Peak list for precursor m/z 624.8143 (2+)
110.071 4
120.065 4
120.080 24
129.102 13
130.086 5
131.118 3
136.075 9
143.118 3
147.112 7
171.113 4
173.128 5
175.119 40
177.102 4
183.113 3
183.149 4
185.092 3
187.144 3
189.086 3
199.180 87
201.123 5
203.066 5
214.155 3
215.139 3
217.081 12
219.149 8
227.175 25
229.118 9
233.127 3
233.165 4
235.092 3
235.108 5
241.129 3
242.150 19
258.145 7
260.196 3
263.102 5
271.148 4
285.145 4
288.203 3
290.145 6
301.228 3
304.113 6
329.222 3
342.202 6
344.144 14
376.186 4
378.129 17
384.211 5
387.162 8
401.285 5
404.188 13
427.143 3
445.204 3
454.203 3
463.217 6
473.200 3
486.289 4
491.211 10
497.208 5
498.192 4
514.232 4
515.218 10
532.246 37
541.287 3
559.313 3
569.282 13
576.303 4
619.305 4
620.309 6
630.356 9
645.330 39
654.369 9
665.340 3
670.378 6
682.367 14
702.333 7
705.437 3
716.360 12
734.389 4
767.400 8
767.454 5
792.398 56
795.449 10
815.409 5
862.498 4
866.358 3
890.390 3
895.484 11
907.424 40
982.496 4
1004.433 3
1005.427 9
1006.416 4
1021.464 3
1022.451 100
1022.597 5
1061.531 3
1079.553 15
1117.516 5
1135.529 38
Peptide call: ILDDFIQNDR 99%
Modifications: none | Precursor error: -0.5 ppm | Cleavages seen: 9 of 9 | Protein: ATP-dependent RNA helicase A (DHX9, Q08211) | Location: 425-434 | Organism: Homo sapiens | Measured neutral mass: 1247.614 Da | Stretches of unproven order: none
Peak labels: immonium F 120.08 | y1 175.12 | a2 199.18 | int(LD-CO) 201.12 | int(IQ-CO) 214.16 | b2 227.18 | int(LD) 229.12 | int(DF-CO) 235.11 | int(IQ) 242.15 | int(DF) 263.10 | y2 290.15 | b3 342.20 | int(LDD) 344.14 | int(DFI) 376.19 | int(DDF) 378.13 | y3-NH3 387.16 | y3 404.19 | int(LDDF) 491.21 | y4-H2O 514.23 | y4-NH3 515.22 | y4 532.25 | y5 645.33 | y6 792.40 | y7-NH3 890.39 | y7 907.42 | y8-H2O 1004.43 | y8-NH3 1005.43 | y8 1022.45 | y9-H2O 1117.52 | y9 1135.53

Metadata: The specimen is from Homo sapiens. Recorded for this sample: clinical group: histologically normal; time: adult; material: B cells; extract: basic reversed-phase peptide fractionation; method: basic reversed-phase fractionation, LTQ Orbitrap Elite; fraction: 15. Spectra were acquired by HCD fragmentation.